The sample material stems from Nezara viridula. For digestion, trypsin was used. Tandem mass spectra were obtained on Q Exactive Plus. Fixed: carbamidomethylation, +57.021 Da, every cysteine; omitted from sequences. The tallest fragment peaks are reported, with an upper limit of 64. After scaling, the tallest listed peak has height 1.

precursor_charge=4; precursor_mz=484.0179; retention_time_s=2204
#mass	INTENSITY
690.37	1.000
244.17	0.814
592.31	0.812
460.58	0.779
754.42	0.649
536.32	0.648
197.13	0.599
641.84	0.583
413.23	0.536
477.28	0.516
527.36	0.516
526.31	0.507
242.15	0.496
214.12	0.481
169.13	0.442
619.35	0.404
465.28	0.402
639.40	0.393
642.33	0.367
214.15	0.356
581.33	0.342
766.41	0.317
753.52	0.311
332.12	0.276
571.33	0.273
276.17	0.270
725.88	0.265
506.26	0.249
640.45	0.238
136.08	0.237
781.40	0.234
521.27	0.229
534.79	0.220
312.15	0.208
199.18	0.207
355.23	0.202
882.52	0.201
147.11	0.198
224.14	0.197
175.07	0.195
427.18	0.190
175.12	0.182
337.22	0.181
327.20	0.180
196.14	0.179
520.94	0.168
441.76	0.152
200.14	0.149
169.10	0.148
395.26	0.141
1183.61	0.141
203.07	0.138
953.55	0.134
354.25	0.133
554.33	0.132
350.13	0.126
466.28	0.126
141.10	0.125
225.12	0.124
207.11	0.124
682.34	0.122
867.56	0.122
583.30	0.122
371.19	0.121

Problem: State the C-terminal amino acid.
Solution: Arginine [R].

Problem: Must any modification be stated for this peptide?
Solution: No, nothing to report.

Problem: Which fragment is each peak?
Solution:
y1 +R: 175.12
y2 +T: 276.17
y3 +H: 413.23
y3²⁺: 207.11
y4 +L: 526.31
y5 +I: 639.40
y6 +D: 754.42
y7 +K: 882.52
y7²⁺: 441.76
y8 +A: 953.55
y8²⁺: 477.28
y9²⁺ +D: 534.79
y10 +D: 1183.61
y10²⁺: 592.31
y11²⁺ +V: 641.84
y12²⁺ +P: 690.37
y12³⁺: 460.58
y13²⁺ +A: 725.88
b2 +QL: 242.15
b3 +L: 355.23
b5 +QA: 554.33
y10-H2O²⁺: 583.30
y14-NH3²⁺: 781.40
b2-H2O: 224.14
b2-NH3: 225.12
b3-H2O: 337.22
b4-H2O: 465.28
b5-H2O: 536.32
a2: 214.15
internal-AP-CO: 141.10
internal-AP: 169.10
internal-PV-CO: 169.13
internal-PV: 197.13
internal-AK: 200.14
internal-PVD: 312.15
internal-PVDD: 427.18

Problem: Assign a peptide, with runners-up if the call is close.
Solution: QLLQAPVDDAKDILHTR - 0.99

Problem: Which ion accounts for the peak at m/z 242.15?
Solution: Ion: b2. m/z: 242.15. Corresponds to the first 2 residues (QL), charge 1+.

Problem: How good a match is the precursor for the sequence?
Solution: m/z calculated: 484.0180. Resulting error: -0.2 ppm.